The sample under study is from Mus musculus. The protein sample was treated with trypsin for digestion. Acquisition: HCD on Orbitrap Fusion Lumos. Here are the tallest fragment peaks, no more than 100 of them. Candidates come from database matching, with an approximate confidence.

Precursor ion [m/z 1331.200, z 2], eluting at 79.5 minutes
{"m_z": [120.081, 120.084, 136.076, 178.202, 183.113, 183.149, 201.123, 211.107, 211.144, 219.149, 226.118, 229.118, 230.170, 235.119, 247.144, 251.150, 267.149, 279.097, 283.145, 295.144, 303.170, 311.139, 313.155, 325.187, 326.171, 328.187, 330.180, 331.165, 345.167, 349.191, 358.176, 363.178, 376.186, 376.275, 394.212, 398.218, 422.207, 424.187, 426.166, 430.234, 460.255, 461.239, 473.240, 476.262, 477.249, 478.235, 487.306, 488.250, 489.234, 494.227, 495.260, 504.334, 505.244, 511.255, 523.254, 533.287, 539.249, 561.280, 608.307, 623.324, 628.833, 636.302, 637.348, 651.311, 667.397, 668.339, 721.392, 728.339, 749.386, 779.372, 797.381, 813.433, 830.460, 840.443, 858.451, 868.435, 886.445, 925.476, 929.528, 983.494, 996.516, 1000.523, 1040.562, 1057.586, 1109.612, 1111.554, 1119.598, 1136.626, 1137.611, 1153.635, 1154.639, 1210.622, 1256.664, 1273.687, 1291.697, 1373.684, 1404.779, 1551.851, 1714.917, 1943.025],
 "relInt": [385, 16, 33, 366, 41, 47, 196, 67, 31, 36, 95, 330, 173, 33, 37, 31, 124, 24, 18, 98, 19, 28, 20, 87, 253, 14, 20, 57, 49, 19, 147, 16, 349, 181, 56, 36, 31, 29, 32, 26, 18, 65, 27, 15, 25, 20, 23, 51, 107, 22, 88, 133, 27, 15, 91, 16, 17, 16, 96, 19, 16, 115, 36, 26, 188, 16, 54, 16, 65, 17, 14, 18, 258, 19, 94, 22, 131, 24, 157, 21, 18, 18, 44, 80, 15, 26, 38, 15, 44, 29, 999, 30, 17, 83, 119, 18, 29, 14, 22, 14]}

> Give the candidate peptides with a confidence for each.
EVFFVPLDYFLHPQVYYQK[TMT6plex] - 0.99

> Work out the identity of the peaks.
120.081	imm. F
136.076	imm. Y
183.149	internal-PL-CO
201.123	a2+
211.107	b2-H2O+
211.144	internal-PL
219.149	internal-VF-CO
226.118	internal-PQ
229.118	b2+
230.170	intact tag
235.119	internal-HP
247.144	internal-VF
251.150	internal-LH
267.149	internal-FF-CO
279.097	internal-DY
283.145	internal-YF-CO
295.144	internal-FF
311.139	internal-YF
325.187	internal-PQV
326.171	internal-PLD
358.176	b3-H2O+
363.178	internal-HPQ
376.186	b3+
376.275	y1+
394.212	internal-VFF
398.218	internal-FLH
426.166	internal-DYF
476.262	internal-LHPQ
487.306	y2-NH3+
488.250	internal-PQVY
489.234	internal-PLDY
495.260	a4+
504.334	y2+
505.244	b4-H2O+
523.254	b4+
539.249	internal-LDYF
561.280	internal-YFLH
636.302	internal-PLDYF
651.311	internal-PQVYY
667.397	y3+
749.386	internal-PLDYFL
779.372	internal-PQVYYQ
813.433	y4-NH3+
830.460	y4+
929.528	y5+
1040.562	y6-NH3+
1057.586	y6+
1137.611	y7-NH3+
1154.639	y7+
1291.697	y8+
1404.779	y9+
1551.851	y10+
1714.917	y11+
1943.025	y13+

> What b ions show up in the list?
b2, b3 and b4.